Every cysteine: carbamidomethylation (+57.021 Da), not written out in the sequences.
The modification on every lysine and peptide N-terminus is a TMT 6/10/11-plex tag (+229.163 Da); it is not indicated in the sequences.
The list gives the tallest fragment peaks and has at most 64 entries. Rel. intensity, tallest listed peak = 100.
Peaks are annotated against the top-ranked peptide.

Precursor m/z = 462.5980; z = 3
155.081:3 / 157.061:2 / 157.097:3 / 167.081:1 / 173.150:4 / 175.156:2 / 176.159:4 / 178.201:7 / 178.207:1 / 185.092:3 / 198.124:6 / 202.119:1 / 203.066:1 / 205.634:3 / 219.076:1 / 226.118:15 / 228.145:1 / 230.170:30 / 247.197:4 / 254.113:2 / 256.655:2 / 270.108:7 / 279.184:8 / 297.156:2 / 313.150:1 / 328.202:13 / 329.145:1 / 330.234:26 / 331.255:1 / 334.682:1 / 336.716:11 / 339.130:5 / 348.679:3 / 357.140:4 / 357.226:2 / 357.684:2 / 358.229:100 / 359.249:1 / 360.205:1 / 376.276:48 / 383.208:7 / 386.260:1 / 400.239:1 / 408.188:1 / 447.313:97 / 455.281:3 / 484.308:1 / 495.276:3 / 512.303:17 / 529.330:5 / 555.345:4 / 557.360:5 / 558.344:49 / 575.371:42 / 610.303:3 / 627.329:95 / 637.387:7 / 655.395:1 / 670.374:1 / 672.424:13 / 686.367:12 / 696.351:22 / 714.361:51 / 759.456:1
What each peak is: int. PG at 155.081 | int. SP-CO at 157.097 | int. SP-H2O at 167.081 | int. SP at 185.092 | int. PQ-CO at 198.124 | int. DS at 203.066 | int. PQ at 226.118 | tag ion at 230.170 | int. PGD at 270.108 | int. PQA at 297.156 | int. SPQ at 313.150 | y(4)-NH3²⁺ at 328.202 | a(1) at 330.234 | y(4)²⁺ at 336.716 | int. PGDS at 357.140 | b(1) at 358.229 | y(1)-NH3 at 359.249 | y(1) at 376.276 | y(2) at 447.313 | b(2) at 455.281 | a(3) at 484.308 | b(3)-NH3 at 495.276 | b(3) at 512.303 | y(3)-H2O at 557.360 | y(3)-NH3 at 558.344 | y(3) at 575.371 | b(4)-NH3 at 610.303 | b(4) at 627.329 | y(4)-NH3 at 655.395 | y(4) at 672.424 | a(5) at 686.367 | b(5)-H2O at 696.351 | b(5) at 714.361 | y(5) at 759.456
Candidate: QPGDSPQAK (0.99)
Elemental formula: C54[13C]8H102N14[15N]2O19
Monoisotopic mass: 1384.7716 Da
Intensity explained: 89%
Bond coverage: 8 of 8
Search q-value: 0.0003
Taxon: Mus musculus
Observed mass: 1384.772 Da
Residues the ladder does not order: none

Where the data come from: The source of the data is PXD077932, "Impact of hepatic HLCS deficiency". Sample organism: Mus musculus. The sample: run type: fraction series; material: liver; genotype: Hlcs floxed; time: 24 h fasted; tmt mix: eGFP-injected control and iCre-injected Hlcs liver knockout; fraction: 17. Cleaved with trypsin. The fragmentation method was HCD, and the measurements were made on Orbitrap Fusion Lumos.